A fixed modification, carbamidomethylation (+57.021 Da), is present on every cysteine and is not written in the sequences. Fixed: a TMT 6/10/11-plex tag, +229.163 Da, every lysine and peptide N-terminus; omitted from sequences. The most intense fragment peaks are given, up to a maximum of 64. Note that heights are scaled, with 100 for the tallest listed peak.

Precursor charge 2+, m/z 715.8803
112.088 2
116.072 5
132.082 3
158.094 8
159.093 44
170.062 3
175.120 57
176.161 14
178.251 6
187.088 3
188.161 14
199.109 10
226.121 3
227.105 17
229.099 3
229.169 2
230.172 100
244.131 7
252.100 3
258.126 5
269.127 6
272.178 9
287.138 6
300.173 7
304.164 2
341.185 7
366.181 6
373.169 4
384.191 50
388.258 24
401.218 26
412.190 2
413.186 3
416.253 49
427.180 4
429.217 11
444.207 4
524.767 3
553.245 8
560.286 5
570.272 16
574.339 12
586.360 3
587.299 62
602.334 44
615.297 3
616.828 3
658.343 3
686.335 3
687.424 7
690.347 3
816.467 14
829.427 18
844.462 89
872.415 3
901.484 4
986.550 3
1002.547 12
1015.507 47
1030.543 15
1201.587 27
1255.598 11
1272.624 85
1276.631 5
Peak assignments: 175.12 (y1 +R) | 304.16 (y2 +E) | 401.22 (y3 +P) | 587.30 (y4 +W) | 829.43 (y6 +LE) | 1015.51 (y7 +W) | 416.25 (b1 +W) | 602.33 (b2 +W) | 844.46 (b4 +LE) | 1030.54 (b5 +W) | 158.09 (y1-NH3) | 287.14 (y2-NH3) | 384.19 (y3-NH3) | 570.27 (y4-NH3) | 388.26 (a1) | 574.34 (a2) | 687.42 (a3) | 816.47 (a4) | 1002.55 (a5) | 199.11 (internal PE-CO) | 227.11 (internal PE) | 272.18 (internal WL-CO) | 300.17 (internal WL) | 413.19 (internal EWP) | 429.22 (internal WLE) | 615.30 (internal WLEW) | 112.09 (imm(R-NH3)) | 159.09 (imm(W)) | 230.17 (cleaved tag)
Peptide call: WWLEWPER
Confidence: confident
Mods: only the fixed ones
Molecular formula: C68[13C]4H96N15[15N]O15
Mass error: +8.0 ppm
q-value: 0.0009
Protein: Reductive dehalogenase (Dhaf_0713, B8FVZ1)
Protein positions: 444-451
Species: Desulfitobacterium hafniense

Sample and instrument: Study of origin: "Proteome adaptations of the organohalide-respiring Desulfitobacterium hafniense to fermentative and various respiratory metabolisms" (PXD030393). The sample was prepared from Desulfitobacterium hafniense DCB-2. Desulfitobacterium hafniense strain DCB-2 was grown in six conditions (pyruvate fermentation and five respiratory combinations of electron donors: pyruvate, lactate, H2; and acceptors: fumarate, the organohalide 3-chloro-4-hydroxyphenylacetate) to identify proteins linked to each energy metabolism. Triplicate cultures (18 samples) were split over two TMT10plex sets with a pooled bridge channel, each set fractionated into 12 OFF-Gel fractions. Sample conditions: strain: DCB-2; material: cells; extract: OFF-Gel peptide fraction; fraction: 02. The peptides come from proteins digested with trypsin. Peptides were fragmented with HCD and the spectra were recorded on Orbitrap Fusion Lumos.